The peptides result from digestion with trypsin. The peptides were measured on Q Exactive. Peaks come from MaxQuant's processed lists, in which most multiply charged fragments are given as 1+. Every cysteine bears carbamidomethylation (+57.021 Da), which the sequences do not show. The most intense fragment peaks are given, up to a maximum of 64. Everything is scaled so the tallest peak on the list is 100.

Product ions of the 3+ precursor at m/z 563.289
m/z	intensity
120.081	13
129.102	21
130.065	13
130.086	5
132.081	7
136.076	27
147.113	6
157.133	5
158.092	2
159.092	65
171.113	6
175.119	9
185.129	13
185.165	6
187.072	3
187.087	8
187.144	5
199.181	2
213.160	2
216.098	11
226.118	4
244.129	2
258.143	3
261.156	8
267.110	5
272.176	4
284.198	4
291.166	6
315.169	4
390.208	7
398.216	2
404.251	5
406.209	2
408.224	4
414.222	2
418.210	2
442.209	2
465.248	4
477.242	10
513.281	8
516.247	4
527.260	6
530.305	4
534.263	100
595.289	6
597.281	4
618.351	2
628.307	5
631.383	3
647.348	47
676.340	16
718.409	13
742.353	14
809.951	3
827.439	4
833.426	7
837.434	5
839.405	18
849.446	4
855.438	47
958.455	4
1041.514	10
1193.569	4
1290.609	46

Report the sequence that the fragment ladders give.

The neutral mass calculated from the precursor m/z 563.289 and charge 3+ is 1686.845 Da.

With water plus a proton (19.018) as the starting point, the y ladder from the C-terminus reads:
y1 175.119: +156.101 = R
y(n) 390.208: +215.089 = a gap that fits N + T, or Q + S (order open)
y(n) 477.242: +87.034 = S
y(n) 534.263: +57.021 = G
y(n) 647.348: +113.085 = L/I
y(n) 833.426: +186.078 = W
Last y -> MH+ (whole peptide): 854.43 = a gap, left open

b ions: N-terminus first, starting mass one proton (1.007):
b2 261.156: +260.149 = a gap that fits F + L/I (order open)
b3 398.216: +137.060 = H
b4 527.260: +129.044 = E
b5 628.307: +101.047 = T
b6 742.353: +114.046 = N
b7 855.438: +113.085 = L/I
b8 1041.514: +186.076 = W

Sequence with mass gaps: [260.149]HETNLWLGS[215.089]R. Each L may be isoleucine.

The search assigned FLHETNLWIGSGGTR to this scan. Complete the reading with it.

FL weighs 260.152, for the gap of 260.149.
GGT weighs 215.091, for the gap of 215.089.
The peptide's calculated mass is 1686.848 Da.

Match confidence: high, 99%
Interpreted peaks: immonium F (120.081), y1-NH3 (158.092), immonium W (159.092), internal IG (171.113), y1 (175.119), internal TN (216.098), internal IGS (258.143), b2 (261.156), internal HE (267.110), y7-H2O++ (315.169), y4 (390.208), b3 (398.216), y9-NH3++ (465.248), y5 (477.242), y6-H2O (516.247), b4 (527.260), y6 (534.263), b5 (628.307), y7 (647.348), b6 (742.353), a7 (827.439), y8 (833.426), b7-H2O (837.434), b7 (855.438), b8 (1041.514)